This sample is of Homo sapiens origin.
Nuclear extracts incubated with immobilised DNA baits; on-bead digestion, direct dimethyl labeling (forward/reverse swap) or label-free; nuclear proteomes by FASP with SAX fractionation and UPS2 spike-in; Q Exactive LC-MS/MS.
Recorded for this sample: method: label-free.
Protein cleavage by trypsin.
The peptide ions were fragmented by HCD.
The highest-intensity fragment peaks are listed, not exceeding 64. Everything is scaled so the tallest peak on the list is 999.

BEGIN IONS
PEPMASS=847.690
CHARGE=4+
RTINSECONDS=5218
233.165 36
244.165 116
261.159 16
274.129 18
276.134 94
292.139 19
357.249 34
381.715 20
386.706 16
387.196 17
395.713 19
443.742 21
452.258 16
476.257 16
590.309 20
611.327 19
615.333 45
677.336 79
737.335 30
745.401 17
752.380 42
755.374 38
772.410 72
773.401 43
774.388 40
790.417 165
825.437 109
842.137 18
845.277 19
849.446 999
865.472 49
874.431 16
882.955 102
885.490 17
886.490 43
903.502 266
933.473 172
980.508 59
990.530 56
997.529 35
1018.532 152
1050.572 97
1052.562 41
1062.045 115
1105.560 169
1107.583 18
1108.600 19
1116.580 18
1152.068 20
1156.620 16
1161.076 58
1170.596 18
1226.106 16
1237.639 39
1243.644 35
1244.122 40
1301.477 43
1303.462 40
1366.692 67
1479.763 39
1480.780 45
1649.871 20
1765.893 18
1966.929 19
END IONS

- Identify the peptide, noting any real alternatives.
  GPHLANSILFQSSGLTN[Deamidated]GIIEEKDIHEELPK [99%]

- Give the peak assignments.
  233.165 is internal LF-28, 244.165 is y2, 261.159 is internal LF, 274.129 is b3-18, 276.134 is internal FQ, 292.139 is b3, 357.249 is y3, 386.706 is b8-18^2, 387.196 is b8-17^2, 395.713 is b8^2, 443.742 is b9-17^2, 452.258 is b9^2, 476.257 is b5, 590.309 is b6, 615.333 is y5, 677.336 is b7, 752.380 is y6, 772.410 is b8-18, 773.401 is b8-17, 790.417 is b8, 825.437 is y14^2, 865.472 is y7, 874.431 is y15-17^2, 882.955 is y15^2, 885.490 is b9-18, 886.490 is b9-17, 903.502 is b9, 933.473 is y16^2, 980.508 is y8, 1018.532 is y18^2, 1050.572 is b10, 1062.045 is y19^2, 1105.560 is y20^2, 1108.600 is y9, 1161.076 is y21-17^2, 1237.639 is y10, 1366.692 is y11, 1479.763 is y12, 1649.871 is y14

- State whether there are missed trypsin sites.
  The enzyme failed to cut after K23, giving a count of 1.

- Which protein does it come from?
  Guanine nucleotide-binding protein-like 3 (GNL3, Q9BVP2), residues 445 to 475.

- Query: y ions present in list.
  y2, y3, y5, y6, y7, y8, y9, y10, y11, y12, y14, y15, y16, y18, y19 and y20.